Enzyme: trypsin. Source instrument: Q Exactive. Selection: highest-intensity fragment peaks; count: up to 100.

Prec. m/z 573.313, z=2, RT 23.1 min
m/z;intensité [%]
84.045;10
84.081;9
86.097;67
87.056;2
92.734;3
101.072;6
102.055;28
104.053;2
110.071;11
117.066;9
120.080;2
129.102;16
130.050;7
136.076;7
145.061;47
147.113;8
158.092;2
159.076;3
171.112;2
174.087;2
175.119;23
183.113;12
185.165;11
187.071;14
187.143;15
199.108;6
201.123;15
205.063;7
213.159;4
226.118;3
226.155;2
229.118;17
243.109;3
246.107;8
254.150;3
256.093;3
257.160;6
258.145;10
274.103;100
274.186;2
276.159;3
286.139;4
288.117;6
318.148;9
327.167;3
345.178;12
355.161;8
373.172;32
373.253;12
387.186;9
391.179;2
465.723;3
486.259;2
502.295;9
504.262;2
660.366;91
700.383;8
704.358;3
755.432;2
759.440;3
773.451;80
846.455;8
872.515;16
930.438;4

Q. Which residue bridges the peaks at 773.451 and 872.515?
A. Observed difference: 99.064. Matching residue: valine (V). Residue mass: 99.068.

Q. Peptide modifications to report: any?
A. Modifications to report: none.

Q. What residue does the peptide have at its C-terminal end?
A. That is arginine (R).

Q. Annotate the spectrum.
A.
ion	m/z
y1+	175.12
y2+	274.19
y3+	373.25
y4+	502.30
y6+	660.37
y7+	773.45
y8+	872.52
b2+	145.06
b3+	274.10
b4+	373.17
b5+	486.26
y1-NH3+	158.09
y2-NH3+	257.16
y7-H2O+	755.43
b3-H2O+	256.09
b4-H2O+	355.16
a2+	117.07
a3+	246.11
a4+	345.18
SA internal	159.08
IS-H2O internal	183.11
VI-CO internal	185.17
GE internal	187.07
IS internal	201.12
VI internal	213.16
EV internal	229.12
GEV internal	286.14
SAE internal	288.12
SAEV internal	387.19
imm E-H2O	84.05
imm L/I	86.10
imm E	102.06

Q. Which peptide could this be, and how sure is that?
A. SGEVISAEVVR
Reliability: 0.99
Competing matches: -

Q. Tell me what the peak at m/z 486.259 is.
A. Assignment for m/z 486.259: b5+, i.e. the first 5 residues (SGEVI), charge 1+.

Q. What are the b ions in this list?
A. b2, b3, b4 and b5.

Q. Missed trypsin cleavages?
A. Missed cleavages: none.